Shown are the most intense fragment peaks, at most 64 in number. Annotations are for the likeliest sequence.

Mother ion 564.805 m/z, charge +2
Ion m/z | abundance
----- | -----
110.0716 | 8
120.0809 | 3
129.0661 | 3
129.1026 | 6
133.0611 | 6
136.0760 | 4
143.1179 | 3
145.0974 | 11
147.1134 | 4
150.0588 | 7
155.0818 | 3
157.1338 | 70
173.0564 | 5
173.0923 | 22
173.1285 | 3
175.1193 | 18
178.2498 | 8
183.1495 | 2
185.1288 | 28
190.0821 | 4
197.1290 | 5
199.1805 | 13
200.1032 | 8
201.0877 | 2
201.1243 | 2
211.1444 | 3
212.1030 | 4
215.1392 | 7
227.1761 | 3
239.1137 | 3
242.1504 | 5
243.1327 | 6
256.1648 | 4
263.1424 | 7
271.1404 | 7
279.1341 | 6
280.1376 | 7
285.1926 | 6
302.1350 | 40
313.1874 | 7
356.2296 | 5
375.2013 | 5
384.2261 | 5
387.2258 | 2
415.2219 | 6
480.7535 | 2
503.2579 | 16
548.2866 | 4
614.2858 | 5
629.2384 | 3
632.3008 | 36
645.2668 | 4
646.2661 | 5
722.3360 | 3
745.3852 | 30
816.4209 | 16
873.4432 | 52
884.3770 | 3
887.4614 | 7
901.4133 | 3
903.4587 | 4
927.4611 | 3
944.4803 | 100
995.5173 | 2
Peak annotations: 175.1193 -> y(1) +R | 375.2013 -> y(3) +AE | 503.2579 -> y(4) +Q | 632.3008 -> y(5) +E | 745.3852 -> y(6) +I | 816.4209 -> y(7) +A | 873.4432 -> y(8) +G | 944.4803 -> y(9) +A | 185.1288 -> b(2) +AI | 256.1648 -> b(3) +A | 313.1874 -> b(4) +G | 384.2261 -> b(5) +A | 614.2858 -> y(5)-H2O | 927.4611 -> y(9)-NH3 | 157.1338 -> a(2) | 285.1926 -> a(4) | 356.2296 -> a(5) | 129.0661 -> int(AG) | 173.0923 -> int(AE-CO) | 200.1032 -> int(QA) | 201.0877 -> int(AE) | 215.1392 -> int(IE-CO) | 242.1504 -> int(IAG) | 243.1327 -> int(IE)
Top hit: AIAGAIEQAER, probability 99%
Chemical formula: C47H81N15O17
Intensity explained: 67%
Bonds covered: 8 of 10
Organism: Moorella thermoacetica

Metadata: The biological material was derived from Moorella thermoacetica ATCC 39073. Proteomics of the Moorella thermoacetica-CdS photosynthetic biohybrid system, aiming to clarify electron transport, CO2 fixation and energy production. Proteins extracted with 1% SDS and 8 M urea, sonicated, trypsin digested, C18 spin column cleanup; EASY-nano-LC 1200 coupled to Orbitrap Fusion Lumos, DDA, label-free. Experimental condition: strain: ATCC 39073. enzyme=trypsin. The spectra come from Orbitrap Fusion Lumos, and fragmentation was by HCD.